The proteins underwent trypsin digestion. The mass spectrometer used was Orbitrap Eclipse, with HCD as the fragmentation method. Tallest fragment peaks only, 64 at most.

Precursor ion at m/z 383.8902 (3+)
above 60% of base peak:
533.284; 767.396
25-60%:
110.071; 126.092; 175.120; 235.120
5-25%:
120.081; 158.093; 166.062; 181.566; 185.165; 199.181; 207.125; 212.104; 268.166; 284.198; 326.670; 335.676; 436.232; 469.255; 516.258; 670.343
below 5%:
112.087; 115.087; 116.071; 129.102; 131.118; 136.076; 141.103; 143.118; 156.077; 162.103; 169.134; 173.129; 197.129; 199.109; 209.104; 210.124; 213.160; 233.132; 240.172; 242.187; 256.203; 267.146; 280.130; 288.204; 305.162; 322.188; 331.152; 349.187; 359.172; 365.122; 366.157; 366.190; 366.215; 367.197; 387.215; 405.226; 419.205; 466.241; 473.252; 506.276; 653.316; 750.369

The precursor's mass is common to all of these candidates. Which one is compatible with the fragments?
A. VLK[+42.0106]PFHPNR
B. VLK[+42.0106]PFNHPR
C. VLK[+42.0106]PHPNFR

C, VLK[+42.0106]PHPNFR. b and y ions matched to peaks: 6 for A, 6 for B and 10 for C.

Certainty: 99%
Matched peaks: 110.071 = Imm-H, 112.087 = Imm-R-NH3, 120.081 = Imm-F, 126.092 = Imm-K(ac)-NH3, 143.118 = Imm-K(ac), 158.093 = y1-NH3, 175.120 = y1, 185.165 = a2, 207.125 = int. PH-CO, 212.104 = int. PN, 213.160 = b2, 235.120 = int. PH, 240.172 = int. K[+42.0106]P-CO, 256.203 = int. LK[+42.0106]-CO, 267.146 = y4(2+), 268.166 = int. K[+42.0106]P, 284.198 = int. LK[+42.0106], 305.162 = y2-NH3, 322.188 = y2, 335.676 = y5(2+), 359.172 = int. PNF, 405.226 = int. K[+42.0106]PH, 419.205 = y3-NH3, 436.232 = y3, 469.255 = y7(2+), 516.258 = y4-NH3, 533.284 = y4, 653.316 = y5-NH3, 670.343 = y5, 750.369 = y6-NH3, 767.396 = y6